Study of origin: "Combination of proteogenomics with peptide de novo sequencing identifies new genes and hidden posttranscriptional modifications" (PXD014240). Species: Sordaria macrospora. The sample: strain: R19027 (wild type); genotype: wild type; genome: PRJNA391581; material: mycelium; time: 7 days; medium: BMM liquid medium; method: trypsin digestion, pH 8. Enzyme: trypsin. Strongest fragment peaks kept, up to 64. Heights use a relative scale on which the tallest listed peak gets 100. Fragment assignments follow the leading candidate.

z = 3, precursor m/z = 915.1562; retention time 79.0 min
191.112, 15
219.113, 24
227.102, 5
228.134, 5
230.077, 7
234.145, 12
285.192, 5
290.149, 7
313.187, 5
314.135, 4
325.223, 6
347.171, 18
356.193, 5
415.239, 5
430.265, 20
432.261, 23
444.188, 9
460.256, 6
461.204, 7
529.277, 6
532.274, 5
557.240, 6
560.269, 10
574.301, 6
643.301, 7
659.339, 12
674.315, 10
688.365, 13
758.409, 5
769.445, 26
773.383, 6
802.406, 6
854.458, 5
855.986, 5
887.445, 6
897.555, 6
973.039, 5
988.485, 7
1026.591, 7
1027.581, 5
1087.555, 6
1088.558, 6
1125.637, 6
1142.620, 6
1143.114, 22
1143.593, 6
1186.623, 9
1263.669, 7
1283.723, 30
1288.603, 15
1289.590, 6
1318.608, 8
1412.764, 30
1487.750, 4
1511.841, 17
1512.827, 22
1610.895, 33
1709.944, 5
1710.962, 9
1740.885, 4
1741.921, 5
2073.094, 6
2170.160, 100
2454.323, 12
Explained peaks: 234.15 = y2 +KS, 430.27 = y4 +PV, 769.45 = y7 +PLE, 897.56 = y8 +K, 1026.59 = y9 +E, 1125.64 = y10 +V, 1283.72 = y12 +GT, 1412.76 = y13 +E, 1511.84 = y14 +V, 1610.90 = y15 +V, 1709.94 = y16 +V, 2073.09 = y19 +ESF, 2170.16 = y20 +P, 1142.62 = y21++ +N, 2454.32 = y23 +GI, 219.11 = b2 +FA, 290.15 = b3 +A, 347.17 = b4 +G, 460.26 = b5 +I, 574.30 = b6 +N, 432.26 = a5, 227.10 = int PE, 228.13 = int IN, 313.19 = int AAGI, 314.14 = int PES, 325.22 = int PVK, 356.19 = int AGIN, 461.20 = int PESF, 560.27 = int PESFV, 659.34 = int PESFVV
Peptide call: FAAGINPESFVVVEGTVEKPLEPVKS
Confidence: very high, 99%
Also possible: none
Chemical formula: C126H199N29O39 | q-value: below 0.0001 | Order not shown by the fragments: F1-A2, E8-F10, G15-T16, P20-E22, P23-V24, K25-S26